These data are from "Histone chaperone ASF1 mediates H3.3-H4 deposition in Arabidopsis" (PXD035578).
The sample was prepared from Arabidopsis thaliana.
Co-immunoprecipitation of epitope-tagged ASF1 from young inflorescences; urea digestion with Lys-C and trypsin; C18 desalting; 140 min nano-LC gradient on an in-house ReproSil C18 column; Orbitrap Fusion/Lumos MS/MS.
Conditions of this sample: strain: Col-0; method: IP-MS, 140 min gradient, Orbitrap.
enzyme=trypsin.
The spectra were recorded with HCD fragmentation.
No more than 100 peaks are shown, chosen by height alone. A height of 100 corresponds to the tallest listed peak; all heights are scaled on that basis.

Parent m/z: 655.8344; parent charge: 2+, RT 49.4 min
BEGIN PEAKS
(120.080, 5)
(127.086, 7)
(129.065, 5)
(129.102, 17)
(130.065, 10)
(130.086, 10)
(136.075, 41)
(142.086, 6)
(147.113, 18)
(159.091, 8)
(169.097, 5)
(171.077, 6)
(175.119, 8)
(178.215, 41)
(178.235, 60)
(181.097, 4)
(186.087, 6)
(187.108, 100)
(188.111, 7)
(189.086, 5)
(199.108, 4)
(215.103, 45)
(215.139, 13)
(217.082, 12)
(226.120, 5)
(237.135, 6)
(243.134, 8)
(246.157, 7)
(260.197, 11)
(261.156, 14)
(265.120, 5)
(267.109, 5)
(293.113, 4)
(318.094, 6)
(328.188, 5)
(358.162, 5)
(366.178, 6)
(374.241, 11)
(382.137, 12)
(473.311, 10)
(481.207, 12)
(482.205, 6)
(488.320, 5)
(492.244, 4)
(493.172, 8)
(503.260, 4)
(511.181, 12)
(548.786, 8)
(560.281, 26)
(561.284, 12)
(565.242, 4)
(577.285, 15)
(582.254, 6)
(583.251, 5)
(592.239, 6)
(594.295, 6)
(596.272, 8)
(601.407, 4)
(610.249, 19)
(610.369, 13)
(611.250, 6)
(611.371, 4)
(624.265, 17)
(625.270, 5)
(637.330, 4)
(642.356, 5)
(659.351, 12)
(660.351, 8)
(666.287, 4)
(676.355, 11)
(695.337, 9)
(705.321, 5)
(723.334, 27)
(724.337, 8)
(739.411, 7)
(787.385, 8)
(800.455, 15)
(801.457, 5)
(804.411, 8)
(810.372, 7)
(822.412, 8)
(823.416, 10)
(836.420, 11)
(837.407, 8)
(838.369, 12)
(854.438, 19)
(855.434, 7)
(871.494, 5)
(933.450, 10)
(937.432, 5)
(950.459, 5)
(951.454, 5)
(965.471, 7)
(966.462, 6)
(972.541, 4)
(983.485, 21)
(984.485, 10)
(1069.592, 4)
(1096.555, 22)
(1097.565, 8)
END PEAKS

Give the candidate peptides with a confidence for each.
DVLEDEHVLNK (0.99)

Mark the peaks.
129.102 y1-H2O
130.086 y1-NH3
147.113 y1
187.108 a2
188.111 a2 M+1
215.103 b2
261.156 y2
328.188 b3
358.162 int. LED
366.178 int. EHV
374.241 y3
382.137 int. DEH
473.311 y4
481.207 int. DEHV
492.244 y8(2+)
511.181 int. EDEH
548.786 y9(2+)
610.369 y5
611.371 y5 M+1
739.411 y6
836.420 y7-H2O
837.407 y7-NH3
854.438 y7
855.434 y7 M+1
937.432 b8
965.471 y8-H2O
966.462 y8-NH3
983.485 y8
984.485 y8 M+1
Further peaks fit a co-eluting peptide: TDYEQVSDDIK, 2+, precursor 656.80. Ions: b2 217.082, y2 260.197, y5 577.285, y6 676.355, y7 804.411, y8 933.450